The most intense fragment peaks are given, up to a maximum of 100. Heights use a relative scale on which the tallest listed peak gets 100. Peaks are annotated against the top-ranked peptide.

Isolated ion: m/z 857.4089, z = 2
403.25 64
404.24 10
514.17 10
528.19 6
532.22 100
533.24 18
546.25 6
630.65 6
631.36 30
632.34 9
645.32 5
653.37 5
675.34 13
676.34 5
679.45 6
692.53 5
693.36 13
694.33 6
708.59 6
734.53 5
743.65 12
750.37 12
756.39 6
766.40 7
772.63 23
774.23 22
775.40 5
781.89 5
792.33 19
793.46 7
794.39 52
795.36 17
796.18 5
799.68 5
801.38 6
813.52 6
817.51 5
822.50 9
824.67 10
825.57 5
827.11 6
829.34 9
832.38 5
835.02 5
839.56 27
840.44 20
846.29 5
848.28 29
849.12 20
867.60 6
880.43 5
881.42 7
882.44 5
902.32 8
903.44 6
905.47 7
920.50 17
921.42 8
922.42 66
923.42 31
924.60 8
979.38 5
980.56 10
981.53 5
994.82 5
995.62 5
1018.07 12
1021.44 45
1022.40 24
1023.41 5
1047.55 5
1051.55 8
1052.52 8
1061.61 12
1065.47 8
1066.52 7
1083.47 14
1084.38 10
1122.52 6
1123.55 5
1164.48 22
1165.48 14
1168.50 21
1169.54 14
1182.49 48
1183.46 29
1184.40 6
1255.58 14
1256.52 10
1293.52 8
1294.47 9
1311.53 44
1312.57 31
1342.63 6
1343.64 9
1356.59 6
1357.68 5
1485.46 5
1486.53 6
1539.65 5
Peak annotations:
y3+ 403.25
y4+ 532.22
y5+ 631.36
y6+ 794.39
y7+ 922.42
y8+ 1021.44
y9+ 1168.50
y10+ 1255.58
y11+ 1356.59
b5+ 546.25
b6+ 693.36
b7+ 792.33
b8+ 920.50
b9+ 1083.47
b10+ 1182.49
b11+ 1311.53
b13+ 1539.65
y4-H2O+ 514.17
y7-NH3+ 905.47
b5-H2O+ 528.19
b6-H2O+ 675.34
b8-H2O+ 902.32
b9-H2O+ 1065.47
b10-H2O+ 1164.48
b11-H2O+ 1293.52
b11-NH3+ 1294.47
precursor-H2O++ 848.28
y3+ 13C 404.24
y4+ 13C 533.24
y5+ 13C 632.34
b6-H2O+ 13C 676.34
b6+ 13C 694.33
b7+ 13C 793.46
y6+ 13C 795.36
b8+ 13C 921.42
y7+ 13C 923.42
y8+ 13C 1022.40
b9+ 13C 1084.38
y9+ 13C 1169.54
b10+ 13C 1183.46
y10+ 13C 1256.52
b11+ 13C 1312.57
y11+ 13C 1357.68
Candidate sequences:
#1 LDETSFVQYVEPMR - 99%
Mods: none | Theoretical neutral mass: 1712.8080 Da | Precursor error: -2.8 ppm | Backbone bonds with an ion: 10 of 13

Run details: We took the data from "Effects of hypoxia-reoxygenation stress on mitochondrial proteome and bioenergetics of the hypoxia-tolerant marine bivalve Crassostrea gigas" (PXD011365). Sample species: Magallana gigas. Peptides were generated by digestion with trypsin. Fragment m/z values are accurate only to about 0.5.